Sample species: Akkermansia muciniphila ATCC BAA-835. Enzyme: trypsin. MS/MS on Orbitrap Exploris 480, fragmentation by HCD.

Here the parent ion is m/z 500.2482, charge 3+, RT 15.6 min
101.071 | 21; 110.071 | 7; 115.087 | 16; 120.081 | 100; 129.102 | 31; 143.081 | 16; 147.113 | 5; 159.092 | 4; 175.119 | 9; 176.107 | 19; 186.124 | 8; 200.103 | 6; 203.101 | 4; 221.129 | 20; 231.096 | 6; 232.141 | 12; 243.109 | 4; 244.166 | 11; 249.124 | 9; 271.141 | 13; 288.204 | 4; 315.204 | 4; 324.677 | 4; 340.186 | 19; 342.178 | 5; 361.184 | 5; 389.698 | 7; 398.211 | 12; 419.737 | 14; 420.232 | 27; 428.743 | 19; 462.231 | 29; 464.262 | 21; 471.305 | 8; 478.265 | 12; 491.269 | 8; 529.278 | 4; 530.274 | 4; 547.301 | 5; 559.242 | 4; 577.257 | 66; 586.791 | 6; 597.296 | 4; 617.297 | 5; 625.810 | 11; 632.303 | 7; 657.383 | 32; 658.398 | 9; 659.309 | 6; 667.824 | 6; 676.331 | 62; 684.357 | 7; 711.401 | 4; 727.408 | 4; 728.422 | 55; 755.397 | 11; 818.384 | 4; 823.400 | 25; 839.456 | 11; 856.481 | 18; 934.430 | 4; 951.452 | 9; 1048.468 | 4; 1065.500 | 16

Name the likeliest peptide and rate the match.
FTGKNQFVDTEGR, almost certain

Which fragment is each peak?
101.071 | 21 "immonium Q"; 110.071 | 7 "?"; 115.087 | 16 "?"; 120.081 | 100 "immonium F"; 129.102 | 31 "?"; 143.081 | 16 "?"; 147.113 | 5 "?"; 159.092 | 4 "?"; 175.119 | 9 "y1"; 176.107 | 19 "?"; 186.124 | 8 "internal-GK"; 200.103 | 6 "?"; 203.101 | 4 "internal-TE-CO"; 221.129 | 20 "a2"; 231.096 | 6 "internal-TE"; 232.141 | 12 "y2"; 243.109 | 4 "internal-NQ"; 244.166 | 11 "?"; 249.124 | 9 "b2"; 271.141 | 13 "?"; 288.204 | 4 "?"; 315.204 | 4 "?"; 324.677 | 4 "?"; 340.186 | 19 "?"; 342.178 | 5 "?"; 361.184 | 5 "y3"; 389.698 | 7 "?"; 398.211 | 12 "?"; 419.737 | 14 "?"; 420.232 | 27 "?"; 428.743 | 19 "?"; 462.231 | 29 "y4"; 464.262 | 21 "?"; 471.305 | 8 "?"; 478.265 | 12 "?"; 491.269 | 8 "?"; 529.278 | 4 "?"; 530.274 | 4 "b5-H2O"; 547.301 | 5 "?"; 559.242 | 4 "y5-H2O"; 577.257 | 66 "y5"; 586.791 | 6 "?"; 597.296 | 4 "y10^2"; 617.297 | 5 "y11-NH3^2"; 625.810 | 11 "y11^2"; 632.303 | 7 "?"; 657.383 | 32 "?"; 658.398 | 9 "?"; 659.309 | 6 "b6-NH3"; 667.824 | 6 "y12-NH3^2"; 676.331 | 62 "?"; 684.357 | 7 "?"; 711.401 | 4 "?"; 727.408 | 4 "?"; 728.422 | 55 "?"; 755.397 | 11 "?"; 818.384 | 4 "?"; 823.400 | 25 "b7"; 839.456 | 11 "?"; 856.481 | 18 "?"; 934.430 | 4 "y8-NH3"; 951.452 | 9 "y8"; 1048.468 | 4 "y9-NH3"; 1065.500 | 16 "y9"

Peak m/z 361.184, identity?
That peak, m/z 361.184, is y3: the last 3 residues (EGR), charge 1+.

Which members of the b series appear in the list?
b2 and b7.

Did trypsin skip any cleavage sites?
The enzyme failed to cut after K4, giving a count of 1.